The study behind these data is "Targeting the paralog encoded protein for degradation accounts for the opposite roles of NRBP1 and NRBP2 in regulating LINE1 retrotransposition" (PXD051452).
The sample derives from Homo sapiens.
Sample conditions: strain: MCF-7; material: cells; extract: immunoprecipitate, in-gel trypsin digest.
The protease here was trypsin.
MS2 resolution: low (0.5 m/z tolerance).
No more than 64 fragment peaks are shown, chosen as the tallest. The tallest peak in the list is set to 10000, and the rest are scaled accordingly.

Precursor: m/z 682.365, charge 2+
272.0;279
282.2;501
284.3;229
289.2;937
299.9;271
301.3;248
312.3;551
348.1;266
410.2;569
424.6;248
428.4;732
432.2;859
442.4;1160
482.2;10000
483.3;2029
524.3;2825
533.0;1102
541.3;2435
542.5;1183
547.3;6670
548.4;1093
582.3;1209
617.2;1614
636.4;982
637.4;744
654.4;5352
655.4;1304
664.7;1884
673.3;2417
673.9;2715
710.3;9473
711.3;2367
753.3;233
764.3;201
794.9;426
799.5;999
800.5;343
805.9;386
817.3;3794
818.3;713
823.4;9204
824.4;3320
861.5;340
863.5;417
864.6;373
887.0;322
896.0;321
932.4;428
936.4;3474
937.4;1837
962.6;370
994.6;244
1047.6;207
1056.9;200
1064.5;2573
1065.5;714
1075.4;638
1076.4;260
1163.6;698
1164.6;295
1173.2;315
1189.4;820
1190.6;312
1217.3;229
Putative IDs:
  SLVQIIYDE[Methyl]NR (70%)
  SIVQIIYDE[Methyl]NR (20%)
The sequence fits with Ile and with Leu.
Observed mass: 1362.715 Da
Peak identities for the leading candidate: {"282.2": "b3-18", "289.2": "y2", "410.2": "b4-18", "432.2": "y3", "524.3": "b5-17", "533.0": "y8^2+", "541.3": "b5", "547.3": "y4", "548.4": "y4 isotope", "582.3": "y9^2+", "636.4": "b6-18", "654.4": "b6", "655.4": "b6 isotope", "673.3": "parent-18^2+", "710.3": "y5", "711.3": "y5 isotope", "799.5": "b7-18", "817.3": "b7", "818.3": "b7 isotope", "823.4": "y6", "824.4": "y6 isotope", "932.4": "b8", "936.4": "y7", "937.4": "y7 isotope", "1064.5": "y8", "1065.5": "y8 isotope", "1075.4": "b9", "1076.4": "b9 isotope", "1163.6": "y9", "1164.6": "y9 isotope"}